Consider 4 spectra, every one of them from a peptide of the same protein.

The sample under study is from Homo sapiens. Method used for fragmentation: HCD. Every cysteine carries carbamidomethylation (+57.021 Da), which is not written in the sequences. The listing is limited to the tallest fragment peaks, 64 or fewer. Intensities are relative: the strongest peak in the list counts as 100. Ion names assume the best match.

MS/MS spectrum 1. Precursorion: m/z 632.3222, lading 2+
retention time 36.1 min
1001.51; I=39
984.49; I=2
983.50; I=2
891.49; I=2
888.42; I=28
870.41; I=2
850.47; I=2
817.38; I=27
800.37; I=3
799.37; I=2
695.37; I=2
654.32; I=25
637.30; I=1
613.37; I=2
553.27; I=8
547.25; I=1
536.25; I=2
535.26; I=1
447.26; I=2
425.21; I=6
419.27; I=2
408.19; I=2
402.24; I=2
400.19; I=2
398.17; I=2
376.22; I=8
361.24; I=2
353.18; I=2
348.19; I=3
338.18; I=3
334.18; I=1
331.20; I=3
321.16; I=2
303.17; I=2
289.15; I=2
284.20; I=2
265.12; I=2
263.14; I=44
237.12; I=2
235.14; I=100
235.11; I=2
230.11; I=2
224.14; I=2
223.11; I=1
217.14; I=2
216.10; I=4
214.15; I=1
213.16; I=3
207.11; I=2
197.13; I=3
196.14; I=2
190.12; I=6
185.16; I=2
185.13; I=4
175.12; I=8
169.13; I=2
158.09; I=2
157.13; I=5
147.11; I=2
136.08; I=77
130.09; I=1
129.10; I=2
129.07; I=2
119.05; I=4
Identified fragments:
  175.12 y1 +R
  338.18 y2 +Y
  425.21 y3 +S
  553.27 y4 +Q
  654.32 y5 +T
  817.38 y6 +Y
  888.42 y7 +A
  1001.51 y8 +L
  263.14 b2 +YV
  376.22 b3 +L
  447.26 b4 +A
  158.09 y1-NH3
  321.16 y2-NH3
  408.19 y3-NH3
  535.26 y4-H2O
  536.25 y4-NH3
  799.37 y6-H2O
  400.19 y6-H2O++
  870.41 y7-H2O
  983.50 y8-H2O
  235.14 a2
  419.27 a4
  157.13 internal LA-CO
  185.13 internal LA
  185.16 internal VL-CO
  207.11 internal AY-CO
  213.16 internal VL
  216.10 internal QS
  230.11 internal TQ
  235.11 internal AY
  237.12 internal YT-CO
  265.12 internal YT
  284.20 internal VLA
  348.19 internal LAY
  136.08 imm Y
  984.49 y8-H2O M+1
First choice: YVLAYTQSYR
Est. probability: 0.99

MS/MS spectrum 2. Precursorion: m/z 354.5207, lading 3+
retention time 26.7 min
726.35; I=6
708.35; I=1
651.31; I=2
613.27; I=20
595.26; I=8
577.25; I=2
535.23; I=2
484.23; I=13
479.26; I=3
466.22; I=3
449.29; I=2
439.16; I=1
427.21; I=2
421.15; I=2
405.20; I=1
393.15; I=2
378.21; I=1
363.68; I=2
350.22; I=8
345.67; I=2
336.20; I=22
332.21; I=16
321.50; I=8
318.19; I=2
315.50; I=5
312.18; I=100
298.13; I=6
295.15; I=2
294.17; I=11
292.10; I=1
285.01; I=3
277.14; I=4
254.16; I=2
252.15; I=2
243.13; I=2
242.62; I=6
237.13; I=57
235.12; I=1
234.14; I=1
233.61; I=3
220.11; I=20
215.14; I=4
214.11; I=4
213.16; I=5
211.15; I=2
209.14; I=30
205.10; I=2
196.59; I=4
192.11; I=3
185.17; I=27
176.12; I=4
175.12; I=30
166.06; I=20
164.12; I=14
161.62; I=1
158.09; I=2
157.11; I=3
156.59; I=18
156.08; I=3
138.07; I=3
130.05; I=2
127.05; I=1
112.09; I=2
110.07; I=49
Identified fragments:
  175.12 y1 +R
  312.18 y2 +H
  156.59 y2++
  427.21 y3 +D
  214.11 y3++
  484.23 y4 +G
  242.62 y4++
  613.27 y5 +E
  726.35 y6 +I
  363.68 y6++
  321.50 y8+++ +HV
  237.13 b2 +VH
  336.20 b3 +V
  449.29 b4 +I
  157.11 y1-H2O
  158.09 y1-NH3
  294.17 y2-H2O
  295.15 y2-NH3
  205.10 y3-H2O++
  466.22 y4-H2O
  233.61 y4-H2O++
  595.26 y5-H2O
  298.13 y5-H2O++
  708.35 y6-H2O
  318.19 b3-H2O
  209.14 a2
  185.17 internal VI-CO
  213.16 internal VI
  215.14 internal IE-CO
  243.13 internal IE
  350.22 internal HVI
  439.16 internal EGDH
  479.26 internal HVIE
  110.07 imm H
  112.09 imm R-NH3
  176.12 y1 M+1
First choice: VHVIEGDHR
Est. probability: 0.99

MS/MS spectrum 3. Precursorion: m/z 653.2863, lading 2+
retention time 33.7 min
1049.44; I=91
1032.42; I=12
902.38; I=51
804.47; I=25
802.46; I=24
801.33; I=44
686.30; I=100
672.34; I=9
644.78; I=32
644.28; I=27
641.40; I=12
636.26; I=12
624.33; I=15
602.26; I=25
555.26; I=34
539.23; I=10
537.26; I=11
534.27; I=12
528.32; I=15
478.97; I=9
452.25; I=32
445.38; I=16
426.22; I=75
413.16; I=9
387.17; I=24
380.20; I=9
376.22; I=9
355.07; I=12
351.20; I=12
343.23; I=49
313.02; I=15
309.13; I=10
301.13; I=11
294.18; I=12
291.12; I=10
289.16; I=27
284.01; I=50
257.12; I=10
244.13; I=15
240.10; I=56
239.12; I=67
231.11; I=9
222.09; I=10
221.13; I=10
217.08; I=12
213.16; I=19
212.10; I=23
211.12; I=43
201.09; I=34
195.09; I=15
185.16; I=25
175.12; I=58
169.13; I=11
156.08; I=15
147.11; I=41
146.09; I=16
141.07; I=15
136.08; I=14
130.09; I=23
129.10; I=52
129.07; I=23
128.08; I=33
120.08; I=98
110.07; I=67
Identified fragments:
  175.12 y1 +R
  289.16 y2 +N
  426.22 y3 +H
  555.26 y4 +E
  686.30 y5 +M
  801.33 y6 +D
  902.38 y7 +T
  1049.44 y8 +F
  257.12 b2 +QQ
  537.26 y4-H2O
  1032.42 y8-NH3
  239.12 b2-H2O
  240.10 b2-NH3
  387.17 b3-NH3
  602.26 b5-H2O
  644.28 p-H2O++
  644.78 p-NH3++
  217.08 internal TD
  110.07 imm H
  120.08 imm F
First choice: QQFTDMEHNR
Est. probability: 0.99

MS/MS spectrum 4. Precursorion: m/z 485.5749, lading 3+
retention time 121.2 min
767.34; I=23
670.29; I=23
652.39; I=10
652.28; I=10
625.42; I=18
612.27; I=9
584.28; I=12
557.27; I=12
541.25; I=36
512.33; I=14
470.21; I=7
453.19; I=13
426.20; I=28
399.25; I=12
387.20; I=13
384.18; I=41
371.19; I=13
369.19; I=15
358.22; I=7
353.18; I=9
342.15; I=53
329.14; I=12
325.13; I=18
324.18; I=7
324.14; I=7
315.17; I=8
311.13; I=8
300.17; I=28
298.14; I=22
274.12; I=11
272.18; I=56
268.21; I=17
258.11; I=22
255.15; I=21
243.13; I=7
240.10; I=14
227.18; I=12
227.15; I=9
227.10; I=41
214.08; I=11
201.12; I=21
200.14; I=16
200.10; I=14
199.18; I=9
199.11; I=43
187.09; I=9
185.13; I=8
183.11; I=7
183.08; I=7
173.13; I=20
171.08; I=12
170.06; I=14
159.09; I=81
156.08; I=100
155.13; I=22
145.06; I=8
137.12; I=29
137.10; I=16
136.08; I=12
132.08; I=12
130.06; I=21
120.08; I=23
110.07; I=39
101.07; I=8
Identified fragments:
  156.08 y1 +H
  342.15 y2 +W
  470.21 y3 +Q
  541.25 y4 +A
  670.29 y5 +E
  767.34 y6 +P
  384.18 y6++
  300.17 b2 +WL
  387.20 b3 +S
  324.14 y2-H2O
  453.19 y3-NH3
  652.28 y5-H2O
  369.19 b3-H2O
  557.27 b5-H2O
  272.18 a2
  173.13 internal LS-CO
  183.11 internal LS-H2O
  199.11 internal PE-CO
  200.10 internal AQ
  201.12 internal LS
  227.10 internal PE
  298.14 internal PEA
  311.13 internal EAQ-H2O
  329.14 internal EAQ
  426.20 internal PEAQ
  612.27 internal PEAQW
  101.07 imm Q
  110.07 imm H
  159.09 imm W
First choice: WLSTSIPEAQWH
Est. probability: 0.99

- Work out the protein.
  Fatty acid synthase (FASN, P49327).